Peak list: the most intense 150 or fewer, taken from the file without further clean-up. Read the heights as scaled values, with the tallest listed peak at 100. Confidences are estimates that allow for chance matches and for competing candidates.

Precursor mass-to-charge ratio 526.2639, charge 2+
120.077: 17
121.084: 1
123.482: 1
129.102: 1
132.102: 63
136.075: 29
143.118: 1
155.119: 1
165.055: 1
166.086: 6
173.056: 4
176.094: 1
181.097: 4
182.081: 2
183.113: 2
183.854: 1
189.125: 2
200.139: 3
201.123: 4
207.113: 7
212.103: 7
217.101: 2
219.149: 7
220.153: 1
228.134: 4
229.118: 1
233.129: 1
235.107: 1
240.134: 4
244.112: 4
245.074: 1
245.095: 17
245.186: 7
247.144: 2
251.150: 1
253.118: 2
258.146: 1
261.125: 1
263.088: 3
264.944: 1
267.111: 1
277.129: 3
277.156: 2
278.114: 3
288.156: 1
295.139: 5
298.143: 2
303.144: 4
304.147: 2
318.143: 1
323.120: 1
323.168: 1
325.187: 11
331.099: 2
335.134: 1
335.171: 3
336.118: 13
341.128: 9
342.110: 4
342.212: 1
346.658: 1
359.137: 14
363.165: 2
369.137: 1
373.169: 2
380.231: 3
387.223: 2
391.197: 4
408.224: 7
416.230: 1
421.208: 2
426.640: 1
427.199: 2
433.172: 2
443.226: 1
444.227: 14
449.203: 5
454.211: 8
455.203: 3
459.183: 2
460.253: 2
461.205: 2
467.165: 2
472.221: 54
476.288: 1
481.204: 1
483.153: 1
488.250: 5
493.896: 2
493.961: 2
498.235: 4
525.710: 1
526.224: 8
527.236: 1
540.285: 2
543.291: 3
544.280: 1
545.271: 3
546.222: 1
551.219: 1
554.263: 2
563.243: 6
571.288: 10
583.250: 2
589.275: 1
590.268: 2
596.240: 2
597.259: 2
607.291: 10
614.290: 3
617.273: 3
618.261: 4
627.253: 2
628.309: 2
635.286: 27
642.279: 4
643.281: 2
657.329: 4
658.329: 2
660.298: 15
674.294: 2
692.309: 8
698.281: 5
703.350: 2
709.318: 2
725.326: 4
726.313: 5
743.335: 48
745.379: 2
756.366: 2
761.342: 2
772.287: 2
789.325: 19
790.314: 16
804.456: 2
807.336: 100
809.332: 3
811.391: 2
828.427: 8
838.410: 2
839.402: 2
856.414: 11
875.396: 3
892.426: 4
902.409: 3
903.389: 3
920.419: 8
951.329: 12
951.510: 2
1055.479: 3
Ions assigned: 132.10 = y1, 245.19 = y2, 245.10 = b2, 359.14 = b3, 472.22 = b4, 635.29 = b5, 692.31 = b6, 807.34 = b7, 920.42 = b8, 181.10 = b2-CH4SO, 295.14 = b3-CH4SO, 341.13 = b3-H2O, 342.11 = b3-NH3, 408.22 = b4-CH4SO, 454.21 = b4-H2O, 571.29 = b5-CH4SO, 617.27 = b5-H2O, 618.26 = b5-NH3, 628.31 = b6-CH4SO, 674.29 = b6-H2O, 743.34 = b7-CH4SO, 789.33 = b7-H2O, 790.31 = b7-NH3, 856.41 = b8-CH4SO, 902.41 = b8-H2O, 903.39 = b8-NH3, 217.10 = a2, 444.23 = a4, 607.29 = a5, 892.43 = a8, 173.06 = GD internal, 200.14 = NL-CO internal, 201.12 = DI-CO internal, 212.10 = PN internal, 228.13 = NL internal, 229.12 = DI internal, 277.16 = LY internal, 325.19 = PNL internal, 336.12 = YGD internal, 391.20 = NLY internal, 449.20 = LYGD internal, 488.25 = PNLY internal, 545.27 = PNLYG internal, 660.30 = PNLYGD internal, 136.08 = immonium Y
Possible peptides:
1) M(+15.99)PNLYGDIL (very strong)
Modified residues: oxidation on M1; Error: +7.3 ppm; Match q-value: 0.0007; Protein: Isocitrate dehydrogenase [NAD] subunit alpha, mitochondrial (IDH3A, P50213); Position in protein: 251-259; Taxon: Homo sapiens

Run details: Organism(s): Homo sapiens. Sample details: strain: C1R.B*35:01; material: B-lymphoblastoid cells; genotype: transfected with HLA-B*35:01; treatment: uninfected; extract: HLA class I peptides immunopurified with W6/32 antibody; fraction: pool 4. Keep in mind that nobody digested this sample with a protease before measuring it. These spectra were measured on Q Exactive.